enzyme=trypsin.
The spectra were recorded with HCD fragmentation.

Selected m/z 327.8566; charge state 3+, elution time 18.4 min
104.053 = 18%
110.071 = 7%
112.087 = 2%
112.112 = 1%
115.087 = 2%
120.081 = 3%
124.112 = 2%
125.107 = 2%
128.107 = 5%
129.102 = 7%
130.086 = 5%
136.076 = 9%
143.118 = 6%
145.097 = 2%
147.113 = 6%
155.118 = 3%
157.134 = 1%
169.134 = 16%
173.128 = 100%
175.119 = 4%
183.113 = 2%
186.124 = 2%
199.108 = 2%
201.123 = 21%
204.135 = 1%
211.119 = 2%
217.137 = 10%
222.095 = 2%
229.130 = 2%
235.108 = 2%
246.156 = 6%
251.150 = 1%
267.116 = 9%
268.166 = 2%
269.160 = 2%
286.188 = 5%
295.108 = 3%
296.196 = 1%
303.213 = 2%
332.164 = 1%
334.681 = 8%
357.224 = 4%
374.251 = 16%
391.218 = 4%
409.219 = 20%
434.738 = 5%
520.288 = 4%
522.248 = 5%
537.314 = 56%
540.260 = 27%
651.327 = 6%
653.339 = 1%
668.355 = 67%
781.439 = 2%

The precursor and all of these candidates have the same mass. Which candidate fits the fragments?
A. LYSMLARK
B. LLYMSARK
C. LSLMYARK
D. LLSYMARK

C - LSLMYARK. Match counts for b and y ions: 4 for A, 4 for B, 10 for C and 6 for D.

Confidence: 0.99
Explained peaks: 104.053 = M immonium, 112.087 = R-NH3 immonium, 129.102 = y1-H2O, 130.086 = y1-NH3, 136.076 = Y immonium, 147.113 = y1, 173.128 = a2, 183.113 = b2-H2O, 201.123 = b2, 235.108 = int(YA), 267.116 = int(MY-CO), 269.160 = y4 2+, 286.188 = y2-NH3, 295.108 = int(MY), 296.196 = b3-H2O, 303.213 = y2, 332.164 = int(SLM), 334.681 = y5 2+, 357.224 = y3-NH3, 374.251 = y3, 409.219 = b7-H2O 2+, 434.738 = y7 2+, 520.288 = y4-NH3, 522.248 = int(MYAR), 537.314 = y4, 651.327 = y5-NH3, 668.355 = y5, 781.439 = y6